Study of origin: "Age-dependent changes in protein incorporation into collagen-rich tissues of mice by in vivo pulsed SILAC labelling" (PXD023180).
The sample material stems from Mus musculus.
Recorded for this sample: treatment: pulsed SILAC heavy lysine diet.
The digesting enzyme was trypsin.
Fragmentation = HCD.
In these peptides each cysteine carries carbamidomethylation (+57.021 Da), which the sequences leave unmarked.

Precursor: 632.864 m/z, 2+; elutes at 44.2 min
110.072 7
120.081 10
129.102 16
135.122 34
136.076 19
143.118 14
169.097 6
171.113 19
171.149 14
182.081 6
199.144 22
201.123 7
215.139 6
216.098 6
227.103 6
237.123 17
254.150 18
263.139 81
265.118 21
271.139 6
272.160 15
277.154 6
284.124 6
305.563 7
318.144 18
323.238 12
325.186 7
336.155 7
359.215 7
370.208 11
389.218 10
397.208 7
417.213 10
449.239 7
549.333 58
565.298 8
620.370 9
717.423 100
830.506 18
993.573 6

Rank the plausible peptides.
VATYLPAPEGLK[+6.0201]
Match probability: 99%

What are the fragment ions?
135.122 is y1-H2O; 136.076 is imm. Y; 143.118 is a2; 169.097 is int(PA); 171.113 is b2; 227.103 is int(PE); 237.123 is int(TY-CO); 254.150 is b3-H2O; 265.118 is int(TY); 272.160 is b3; 277.154 is int(YL); 284.124 is int(PEG); 318.144 is int(ATY-H2O); 323.238 is y3; 336.155 is int(ATY); 359.215 is y7++; 397.208 is int(PEGL); 417.213 is b4-H2O; 449.239 is int(ATYL); 549.333 is y5; 565.298 is int(PAPEGL); 620.370 is y6; 717.423 is y7; 830.506 is y8; 993.573 is y9

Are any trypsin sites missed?
No site was missed.

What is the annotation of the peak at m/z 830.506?
The ion at m/z 830.506 is y8, corresponding to the last 8 residues (LPAPEGLK), charge 1+.

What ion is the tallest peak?
You are looking at y7 at m/z 717.423, which corresponds to the last 7 residues (PAPEGLK), charge 1+.